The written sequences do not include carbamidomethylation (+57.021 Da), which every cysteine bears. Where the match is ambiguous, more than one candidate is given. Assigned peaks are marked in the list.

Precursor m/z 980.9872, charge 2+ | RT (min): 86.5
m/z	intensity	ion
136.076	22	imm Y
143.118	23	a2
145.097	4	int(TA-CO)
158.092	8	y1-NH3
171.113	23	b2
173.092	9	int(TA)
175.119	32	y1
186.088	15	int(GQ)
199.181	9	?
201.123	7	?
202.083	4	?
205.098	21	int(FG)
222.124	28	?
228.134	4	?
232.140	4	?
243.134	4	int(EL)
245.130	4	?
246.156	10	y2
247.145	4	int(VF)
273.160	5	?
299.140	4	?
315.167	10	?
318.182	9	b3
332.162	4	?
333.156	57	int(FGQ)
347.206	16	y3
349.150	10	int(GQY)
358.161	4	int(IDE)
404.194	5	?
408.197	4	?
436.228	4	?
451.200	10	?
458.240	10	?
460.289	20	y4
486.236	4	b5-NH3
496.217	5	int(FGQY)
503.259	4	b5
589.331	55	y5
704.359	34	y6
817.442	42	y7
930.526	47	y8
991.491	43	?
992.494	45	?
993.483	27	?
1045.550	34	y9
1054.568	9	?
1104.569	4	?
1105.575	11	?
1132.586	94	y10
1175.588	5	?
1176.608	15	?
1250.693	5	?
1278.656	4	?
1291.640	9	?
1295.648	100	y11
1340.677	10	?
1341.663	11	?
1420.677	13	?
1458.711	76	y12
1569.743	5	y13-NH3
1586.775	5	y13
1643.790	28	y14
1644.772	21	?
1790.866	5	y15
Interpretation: AVFGQYYSDIIDELTAR
Match probability: 0.99
Next best: n/a
Monoisotopic mass: 1959.9578 Da
Precursor mass error: +1.0 ppm
Backbone bonds with an ion: 15 of 16
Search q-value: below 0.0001
From protein: T-complex protein 11-like protein 1 (DPMN_109242, A0A9D4QLZ1)
Location: 487-503
Neutral mass: 1959.960 Da

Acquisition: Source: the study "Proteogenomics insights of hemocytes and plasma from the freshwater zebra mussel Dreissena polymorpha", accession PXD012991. This one is from Dreissena polymorpha. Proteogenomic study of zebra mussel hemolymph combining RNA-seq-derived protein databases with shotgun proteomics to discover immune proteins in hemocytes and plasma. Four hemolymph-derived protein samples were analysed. Enzyme used for proteolysis: trypsin. Run on Q Exactive.